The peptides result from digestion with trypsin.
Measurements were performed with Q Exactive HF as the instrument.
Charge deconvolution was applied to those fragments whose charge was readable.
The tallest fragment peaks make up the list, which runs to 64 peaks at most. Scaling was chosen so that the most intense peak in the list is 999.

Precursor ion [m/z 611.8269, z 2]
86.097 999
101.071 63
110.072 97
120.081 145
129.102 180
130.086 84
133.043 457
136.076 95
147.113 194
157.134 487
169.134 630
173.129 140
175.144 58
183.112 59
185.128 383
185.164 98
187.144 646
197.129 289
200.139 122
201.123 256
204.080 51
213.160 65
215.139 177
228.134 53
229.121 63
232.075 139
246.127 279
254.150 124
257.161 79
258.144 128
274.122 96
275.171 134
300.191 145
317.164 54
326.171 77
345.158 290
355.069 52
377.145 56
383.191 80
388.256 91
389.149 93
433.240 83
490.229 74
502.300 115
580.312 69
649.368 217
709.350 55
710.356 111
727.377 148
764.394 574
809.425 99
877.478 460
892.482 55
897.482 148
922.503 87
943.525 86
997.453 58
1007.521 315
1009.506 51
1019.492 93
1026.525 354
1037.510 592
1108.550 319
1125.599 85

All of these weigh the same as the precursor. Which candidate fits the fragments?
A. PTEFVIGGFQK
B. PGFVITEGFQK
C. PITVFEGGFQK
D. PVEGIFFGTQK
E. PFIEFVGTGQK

Chosen: D (PVEGIFFGTQK).

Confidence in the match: 0.99
Ions assigned:
Imm-L/I 86.097
Imm-Q 101.071
Imm-F 120.081
y1-H2O+ 129.102
y1-NH3+ 130.086
y1+ 147.113
a2+ 169.134
b2+ 197.129
y2-H2O+ 257.161
y2-NH3+ 258.144
y2+ 275.171
b3+ 326.171
b4+ 383.191
y4+ 433.240
y5+ 580.312
y6-NH3+ 710.356
y6+ 727.377
y8+ 897.482
y9-NH3+ 1009.506
y9+ 1026.525
y10+ 1125.599